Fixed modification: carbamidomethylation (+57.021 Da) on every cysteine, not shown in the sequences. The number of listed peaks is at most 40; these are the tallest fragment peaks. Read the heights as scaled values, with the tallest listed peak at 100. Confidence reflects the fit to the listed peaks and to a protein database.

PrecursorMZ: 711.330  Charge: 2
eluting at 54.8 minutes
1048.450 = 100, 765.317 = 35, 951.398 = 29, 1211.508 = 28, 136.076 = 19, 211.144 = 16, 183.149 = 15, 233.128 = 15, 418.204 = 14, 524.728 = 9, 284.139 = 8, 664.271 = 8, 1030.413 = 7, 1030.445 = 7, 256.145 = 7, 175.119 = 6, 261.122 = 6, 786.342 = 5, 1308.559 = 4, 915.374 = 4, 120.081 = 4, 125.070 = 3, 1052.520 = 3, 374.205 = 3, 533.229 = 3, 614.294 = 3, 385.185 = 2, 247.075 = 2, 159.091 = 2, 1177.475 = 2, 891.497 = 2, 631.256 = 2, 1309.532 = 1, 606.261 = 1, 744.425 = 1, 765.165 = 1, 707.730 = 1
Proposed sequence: LPYPWTMDNER
Certainty: 0.99
Modified residues: none
Formula: C64H92N16O19S
Theoretical neutral mass: 1420.6445 Da
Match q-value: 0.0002
Source protein: Vitellogenin (Vg, Q868N5)
Residues: 1105-1115
Species: Apis mellifera
Measured neutral mass: 1420.645 Da
Order not shown by the fragments: N9-E10
Interpreted peaks: y(8) (1048.450); y(6) (765.317); y(7) (951.398); y(9) (1211.508); immonium Y (136.076); b(2) (211.144); a(2) (183.149); internal PY-CO (233.128); y(3) (418.204); y(8)^2 (524.728); internal PW (284.139); y(5) (664.271); y(8)-H2O (1030.445); internal PW-CO (256.145); y(1) (175.119); internal PY (261.122); y(10) (1308.559); b(3) (374.205); y(4) (533.229); internal PWT (385.185); immonium W (159.091); internal PWTMD (631.256); y(9)^2 (606.261)
Another precursor seems to contribute: MDFDEGDEYFR [z=2] - b(2) (247.075); y(4) (614.294); y(6) (786.342); y(8) (1030.413); y(9) (1177.475)

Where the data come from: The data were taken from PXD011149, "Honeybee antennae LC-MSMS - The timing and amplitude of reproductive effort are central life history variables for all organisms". Biological source: Apis mellifera. Cleavage enzyme: trypsin. Run on Q Exactive.